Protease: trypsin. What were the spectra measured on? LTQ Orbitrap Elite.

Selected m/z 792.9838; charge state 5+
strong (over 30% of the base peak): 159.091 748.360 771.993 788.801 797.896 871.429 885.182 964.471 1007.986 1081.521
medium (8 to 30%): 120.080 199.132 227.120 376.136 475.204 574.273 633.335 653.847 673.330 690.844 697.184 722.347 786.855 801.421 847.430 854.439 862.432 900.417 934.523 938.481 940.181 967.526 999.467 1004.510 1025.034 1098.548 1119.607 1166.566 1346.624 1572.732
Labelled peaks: 801.42 (y7) | 938.48 (y8 +H) | 633.34 (y11²⁺ +VEV) | 690.84 (y12²⁺ +D) | 748.36 (y13²⁺ +D) | 797.90 (y14²⁺ +V) | 871.43 (y15²⁺ +F) | 964.47 (y16²⁺ +W) | 1007.99 (y17²⁺ +S) | 1081.52 (y18²⁺ +F) | 376.14 (b3 +[Delta:H(2)C(2)]-VTC[Methylthio]) | 475.20 (b4 +V) | 574.27 (b5 +V) | 1346.62 (b12) | 722.35 (b13²⁺ +P) | 1572.73 (b14 +E) | 862.43 (y15-H2O²⁺) | 999.47 (y17-NH3²⁺) | 120.08 (immonium F) | 159.09 (immonium W)
Suggested sequence: [Delta:H(2)C(2)]-VTC[Methylthio]VVVDISKDDPEVQFSWFVDDVEVHTAQTQPR (prob. 85%)
Modifications: an acetaldehyde adduct on the N-terminus and methylthio (MMTS) blocking on C3
Precursor mass error: +2.9 ppm
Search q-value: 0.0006
Measured neutral mass: 3959.883 Da
Residues the ladder does not order: V1-C3, V6-D12, V15-Q16, V24-V26, T28-R34